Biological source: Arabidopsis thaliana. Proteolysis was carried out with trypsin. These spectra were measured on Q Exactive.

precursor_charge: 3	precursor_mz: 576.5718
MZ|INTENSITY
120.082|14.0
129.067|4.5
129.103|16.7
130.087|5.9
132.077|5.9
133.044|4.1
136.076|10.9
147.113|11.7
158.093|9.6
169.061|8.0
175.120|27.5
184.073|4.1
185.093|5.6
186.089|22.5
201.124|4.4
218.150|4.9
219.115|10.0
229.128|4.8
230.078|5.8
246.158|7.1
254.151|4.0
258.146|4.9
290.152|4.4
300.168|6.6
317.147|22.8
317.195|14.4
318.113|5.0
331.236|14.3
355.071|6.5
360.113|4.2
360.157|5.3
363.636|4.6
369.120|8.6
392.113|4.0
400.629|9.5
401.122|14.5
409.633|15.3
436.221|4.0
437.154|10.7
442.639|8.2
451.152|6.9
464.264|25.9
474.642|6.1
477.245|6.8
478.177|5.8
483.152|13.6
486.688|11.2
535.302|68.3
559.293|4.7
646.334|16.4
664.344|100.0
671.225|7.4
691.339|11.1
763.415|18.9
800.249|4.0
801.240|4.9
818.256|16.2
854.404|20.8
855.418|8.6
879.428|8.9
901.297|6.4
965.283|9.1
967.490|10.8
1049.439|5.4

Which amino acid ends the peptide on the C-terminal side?
R, arginine.

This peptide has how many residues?
15 residues long.

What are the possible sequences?
NDC(+57.02)HGSM(+15.99)M(+15.99)VEAFAAR
Match confidence: firm

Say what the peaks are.
175.120 y1, 246.158 y2, 317.195 y3, 464.264 y4, 535.302 y5, 664.344 y6, 763.415 y7, 230.078 b2, 671.225 b6, 818.256 b7, 409.633 b7²⁺, 483.152 b8²⁺, 158.093 y1-NH3, 229.128 y2-NH3, 300.168 y3-NH3, 646.334 y6-H2O, 800.249 b7-H2O, 801.240 b7-NH3, 400.629 b7-H2O²⁺, 401.122 b7-NH3²⁺, 901.297 b8-CH4SO, 474.642 b8-NH3²⁺, 219.115 int(AF), 290.152 int(AFA), 120.082 imm. F, 133.044 imm. C(cam)

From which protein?
F17A17.37 protein (ATHA2-1, Q9SFB1), residues 289 to 303.

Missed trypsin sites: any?
Count: 0.